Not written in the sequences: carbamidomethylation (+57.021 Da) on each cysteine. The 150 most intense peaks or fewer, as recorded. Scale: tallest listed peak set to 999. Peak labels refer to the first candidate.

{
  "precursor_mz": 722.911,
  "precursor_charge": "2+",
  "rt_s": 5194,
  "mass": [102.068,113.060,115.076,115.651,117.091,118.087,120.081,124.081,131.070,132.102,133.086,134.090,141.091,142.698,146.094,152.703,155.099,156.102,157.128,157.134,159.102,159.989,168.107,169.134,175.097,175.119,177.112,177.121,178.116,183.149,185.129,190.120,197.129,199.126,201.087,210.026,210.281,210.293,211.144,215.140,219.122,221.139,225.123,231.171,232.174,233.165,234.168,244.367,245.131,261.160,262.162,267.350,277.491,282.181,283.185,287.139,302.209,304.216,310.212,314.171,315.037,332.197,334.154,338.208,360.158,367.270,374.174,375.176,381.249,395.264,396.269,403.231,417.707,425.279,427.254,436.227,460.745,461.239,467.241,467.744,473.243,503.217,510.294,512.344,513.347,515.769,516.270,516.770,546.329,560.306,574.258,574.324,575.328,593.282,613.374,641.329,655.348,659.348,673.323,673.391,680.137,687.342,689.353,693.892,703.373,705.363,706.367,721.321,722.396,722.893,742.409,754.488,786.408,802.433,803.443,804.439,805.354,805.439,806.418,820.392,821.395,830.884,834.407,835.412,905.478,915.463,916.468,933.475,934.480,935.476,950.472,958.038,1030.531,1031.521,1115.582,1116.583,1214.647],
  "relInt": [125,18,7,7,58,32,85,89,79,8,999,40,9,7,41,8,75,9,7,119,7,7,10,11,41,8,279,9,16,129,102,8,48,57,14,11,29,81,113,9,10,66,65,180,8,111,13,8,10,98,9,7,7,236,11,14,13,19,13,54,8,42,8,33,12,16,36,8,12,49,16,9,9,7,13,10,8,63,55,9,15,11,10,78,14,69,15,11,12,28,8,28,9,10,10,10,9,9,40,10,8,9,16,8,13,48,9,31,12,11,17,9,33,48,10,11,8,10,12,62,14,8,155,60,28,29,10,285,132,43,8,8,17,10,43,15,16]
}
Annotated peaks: y(1) +V (118.09) | y(2) +I (231.17) | y(3) +A (302.21) | y(5) +PI (512.34) | b(2) +FL (261.16) | b(3) +A (332.20) | b(4) +E (461.24) | b(5) +L (574.32) | b(6) +M (705.36) | b(7) +E (834.41) | b(8) +V (933.48) | b(9) +P (1030.53) | b(11) +IA (1214.65) | b(8)-H2O (915.46) | a(2) (233.17) | a(5) (546.33) | a(7) (806.42) | a(8) (905.48) | PIA internal (282.18) | VPI internal (310.21) | LAE internal (314.17) | MEV internal (360.16) | ELM internal (374.17) | VPIA internal (381.25) | PIAI internal (395.26) | LAEL internal (427.25) | LMEV internal (473.24) | ELME internal (503.22) | immonium F (120.08) | y(2) 13C (232.17) | a(2) 13C (234.17) | b(2) 13C (262.16) | PIA internal 13C (283.19) | ELM internal 13C (375.18) | PIAI internal 13C (396.27) | y(5) 13C (513.35) | b(5) 13C (575.33) | b(6) 13C (706.37) | b(7) 13C (835.41) | b(8)-H2O 13C (916.47) | b(8) 13C (934.48) | b(8) 13C2 (935.48)
Peptide: FLAELMEVPIAIV
Probability: 0.99
Not ruled out: none in contention
Modifications: none
Explained intensity: 36%
Cleavages seen: 11 of 12
Protein's organism: Synechocystis sp.
Neutral mass: 1443.807 Da
Specificity: one end was not made by the enzyme

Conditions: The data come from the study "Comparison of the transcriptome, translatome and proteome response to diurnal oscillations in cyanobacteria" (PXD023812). The sample derives from Synechocystis sp. PCC 6803 substr. GT-I. The sample: strain: PCC 6803 substrain GT-I; material: cells; medium: BG-11; setting: turbidostat photobioreactor, artificial day-night light regime, 7% CO2. The digestion used trypsin. Fragment spectra were generated by HCD and measured on Q Exactive HF.